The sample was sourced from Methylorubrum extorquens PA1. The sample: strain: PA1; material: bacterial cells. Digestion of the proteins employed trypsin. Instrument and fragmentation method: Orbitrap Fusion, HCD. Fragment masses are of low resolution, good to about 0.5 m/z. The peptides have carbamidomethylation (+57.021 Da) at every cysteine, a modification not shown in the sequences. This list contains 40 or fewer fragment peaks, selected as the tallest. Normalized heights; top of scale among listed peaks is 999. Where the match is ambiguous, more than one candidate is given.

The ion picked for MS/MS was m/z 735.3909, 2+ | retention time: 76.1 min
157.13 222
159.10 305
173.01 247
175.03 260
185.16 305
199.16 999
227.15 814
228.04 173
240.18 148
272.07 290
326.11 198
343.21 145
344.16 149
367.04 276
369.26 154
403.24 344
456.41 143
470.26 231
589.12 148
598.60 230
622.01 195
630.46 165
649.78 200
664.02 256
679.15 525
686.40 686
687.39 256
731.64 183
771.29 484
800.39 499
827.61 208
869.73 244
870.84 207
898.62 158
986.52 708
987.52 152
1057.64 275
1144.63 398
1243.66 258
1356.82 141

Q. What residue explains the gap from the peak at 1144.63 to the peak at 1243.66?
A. The observed gap, 99.03, agrees with the residue mass of valine (V), 99.07.

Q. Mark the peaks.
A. 175.03 -> y1 +R; 403.24 -> y3 +LD; 686.40 -> y6 +PAD; 800.39 -> y7 +N; 986.52 -> y8 +W; 1057.64 -> y9 +A; 1144.63 -> y10 +S; 1243.66 -> y11 +V; 1356.82 -> y12 +I; 679.15 -> y12(2+); 227.15 -> b2 +LI; 157.13 -> y1-H2O; 199.16 -> a2; 456.41 -> a5; 159.10 -> W immonium; 687.39 -> y6 13C; 987.52 -> y8 13C

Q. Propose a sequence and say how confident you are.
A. LIVSAWNPADLDR, probability 99%